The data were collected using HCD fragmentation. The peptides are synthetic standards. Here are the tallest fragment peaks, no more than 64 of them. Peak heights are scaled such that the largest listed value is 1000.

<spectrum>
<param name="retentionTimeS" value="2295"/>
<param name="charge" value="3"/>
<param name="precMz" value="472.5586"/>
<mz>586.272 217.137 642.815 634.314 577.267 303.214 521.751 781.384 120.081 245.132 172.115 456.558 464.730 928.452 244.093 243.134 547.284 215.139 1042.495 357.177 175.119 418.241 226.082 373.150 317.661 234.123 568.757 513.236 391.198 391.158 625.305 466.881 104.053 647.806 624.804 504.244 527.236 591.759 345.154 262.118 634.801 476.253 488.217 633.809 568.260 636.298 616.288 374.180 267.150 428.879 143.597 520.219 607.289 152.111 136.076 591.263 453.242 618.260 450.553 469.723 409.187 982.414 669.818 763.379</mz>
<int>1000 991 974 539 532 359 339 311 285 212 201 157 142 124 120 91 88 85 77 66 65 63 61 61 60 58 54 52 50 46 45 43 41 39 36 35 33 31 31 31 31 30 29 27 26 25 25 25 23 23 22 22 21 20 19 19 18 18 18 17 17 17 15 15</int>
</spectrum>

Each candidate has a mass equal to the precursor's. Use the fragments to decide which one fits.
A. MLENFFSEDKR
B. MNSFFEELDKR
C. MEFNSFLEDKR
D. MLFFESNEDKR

MLENFFSEDKR (A). Matched b and y ions stand at 17 for A, 5 for B, 6 for C and 8 for D.

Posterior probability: 99%
Peaks accounted for: 586.272: y9++; 217.137: a2+; 642.815: y10++; 634.314: y5+; 577.267: y9-H2O++; 303.214: y2+; 521.751: y8++; 781.384: y6+; 120.081: imm(F); 245.132: b2+; 464.730: y7++; 928.452: y7+; 244.093: int(EN); 243.134: int(LE); 547.284: y4+; 215.139: int(LE-CO); 1042.495: y8+; 357.177: int(LEN); 175.119: y1+; 418.241: y3+; 226.082: int(EN-H2O); 317.661: y5++; 234.123: int(NF-CO); 513.236: y8-NH3++; 391.198: y6++; 466.881: precursor-NH3+++; 104.053: imm(M); 504.244: int(LENF); 262.118: int(NF); 488.217: b4+; 633.809: y10-H2O++; 428.879: y10+++; 143.597: y2-NH3++; 152.111: y2++; 618.260: b5-NH3+; 409.187: int(NFF); 763.379: y6-H2O+